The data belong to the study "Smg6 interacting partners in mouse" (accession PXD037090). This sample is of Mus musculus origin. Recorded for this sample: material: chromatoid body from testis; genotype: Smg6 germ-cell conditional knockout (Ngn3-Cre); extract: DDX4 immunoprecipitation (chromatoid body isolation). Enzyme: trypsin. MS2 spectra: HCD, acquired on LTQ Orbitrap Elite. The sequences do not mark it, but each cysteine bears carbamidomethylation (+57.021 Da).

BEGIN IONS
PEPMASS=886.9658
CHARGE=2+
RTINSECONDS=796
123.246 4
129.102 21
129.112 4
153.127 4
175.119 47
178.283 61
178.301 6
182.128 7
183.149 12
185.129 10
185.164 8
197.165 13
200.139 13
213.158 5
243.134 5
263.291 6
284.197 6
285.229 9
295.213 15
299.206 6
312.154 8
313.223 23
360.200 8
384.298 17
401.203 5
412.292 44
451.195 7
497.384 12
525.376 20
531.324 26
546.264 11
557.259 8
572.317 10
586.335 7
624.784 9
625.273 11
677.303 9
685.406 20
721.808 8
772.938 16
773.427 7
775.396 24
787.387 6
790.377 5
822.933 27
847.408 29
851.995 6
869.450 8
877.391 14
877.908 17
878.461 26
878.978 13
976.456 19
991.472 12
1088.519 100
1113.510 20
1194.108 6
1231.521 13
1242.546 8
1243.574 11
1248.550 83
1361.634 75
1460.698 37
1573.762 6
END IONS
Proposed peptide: KAIVICPTDEDLKDR [high, 99%]
Monoisotopic mass: 1771.9138 Da
Precursor mass error: +1.8 ppm
Matched intensity: 58%
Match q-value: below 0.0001
Protein: Heterogeneous nuclear ribonucleoprotein U-like protein 1 (Hnrnpul1, Q8VDM6)
Species: Mus musculus
Residues whose order the peaks leave open: K1-A2, T8-D9, E10-D11, L12-D14
Peak labels: y1 175.119 | y4 531.324 | y6 775.396 | y8 991.472 | y9 1088.519 | y10 1248.550 | y10^2 624.784 | y11 1361.634 | y12 1460.698 | y13^2 787.387 | b2 200.139 | b3 313.223 | b4 412.292 | b5 525.376 | b6 685.406 | y10-NH3 1231.521 | b2-H2O 182.128 | b3-H2O 295.213 | a3 285.229 | a4 384.298 | a5 497.384 | int AI 185.129 | int IV-CO 185.164 | int IV 213.158 | int AIV 284.197 | imm R 129.112